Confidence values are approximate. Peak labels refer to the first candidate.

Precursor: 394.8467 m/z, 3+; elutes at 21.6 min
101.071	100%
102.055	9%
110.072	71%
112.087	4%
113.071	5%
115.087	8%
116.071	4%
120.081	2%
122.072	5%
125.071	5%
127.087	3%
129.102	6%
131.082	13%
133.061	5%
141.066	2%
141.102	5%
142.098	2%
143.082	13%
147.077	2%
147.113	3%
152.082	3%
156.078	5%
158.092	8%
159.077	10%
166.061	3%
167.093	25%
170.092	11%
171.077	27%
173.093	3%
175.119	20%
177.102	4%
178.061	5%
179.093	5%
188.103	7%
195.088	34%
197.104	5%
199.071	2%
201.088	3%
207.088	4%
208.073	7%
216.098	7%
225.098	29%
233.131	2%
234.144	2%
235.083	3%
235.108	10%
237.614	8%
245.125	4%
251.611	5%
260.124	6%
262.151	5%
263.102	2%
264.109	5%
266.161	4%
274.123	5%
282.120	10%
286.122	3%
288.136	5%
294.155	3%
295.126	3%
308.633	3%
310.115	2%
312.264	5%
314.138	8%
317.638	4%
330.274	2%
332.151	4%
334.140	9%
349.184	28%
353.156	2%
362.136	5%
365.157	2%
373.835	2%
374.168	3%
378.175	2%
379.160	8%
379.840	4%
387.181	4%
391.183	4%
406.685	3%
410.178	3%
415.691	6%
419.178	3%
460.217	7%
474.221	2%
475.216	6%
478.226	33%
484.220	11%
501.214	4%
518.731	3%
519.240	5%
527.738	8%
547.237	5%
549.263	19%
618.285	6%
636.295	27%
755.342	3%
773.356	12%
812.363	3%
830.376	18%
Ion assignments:
175.119 → y1 +R
262.151 → y2 +S
349.184 → y3 +S
478.226 → y4 +E
549.263 → y5 +A
636.295 → y6 +S
773.356 → y7 +H
387.181 → y7 2+
830.376 → y8 +G
415.691 → y8 2+
484.220 → y9 2+ +H
527.738 → y10 2+ +S
216.098 → b2 +[Carbamidomethyl]-AS
353.156 → b3 +H
410.178 → b4 +G
547.237 → b5 +H
274.123 → b5 2+
317.638 → b6 2+ +S
158.092 → y1-NH3
245.125 → y2-NH3
460.217 → y4-H2O
618.285 → y6-H2O
755.342 → y7-H2O
378.175 → y7-H2O 2+
812.363 → y8-H2O
406.685 → y8-H2O 2+
475.216 → y9-H2O 2+
518.731 → y10-H2O 2+
308.633 → b6-H2O 2+
101.071 → a1
188.103 → a2
519.240 → a5
131.082 → internal-SA-CO
141.066 → internal-SA-H2O
159.077 → internal-SA
167.093 → internal-HG-CO
173.093 → internal-AE-CO
195.088 → internal-HG
197.104 → internal-SH-CO
201.088 → internal-AE
207.088 → internal-SH-H2O
225.098 → internal-SH
264.109 → internal-SHG-H2O
282.120 → internal-SHG
419.178 → internal-SHGH
102.055 → imm(E)
110.072 → imm(H)
112.087 → imm(R-NH3)
Ranking: {"[Carbamidomethyl]-ASHGHSAESSR": "90%"}
Modified residues: carbamidomethylation on the N-terminus; Elemental formula: C45H71N19O19; Backbone bonds with an ion: 10 of 10; Taxon: Homo sapiens; Residues the ladder does not order: none

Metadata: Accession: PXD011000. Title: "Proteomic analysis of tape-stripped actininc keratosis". organism=Homo sapiens. The sample: material: skin stratum corneum (tape strip); clinical group: normal skin. Peptides were produced with trypsin as the protease. Instrument and fragmentation method: Q Exactive, HCD.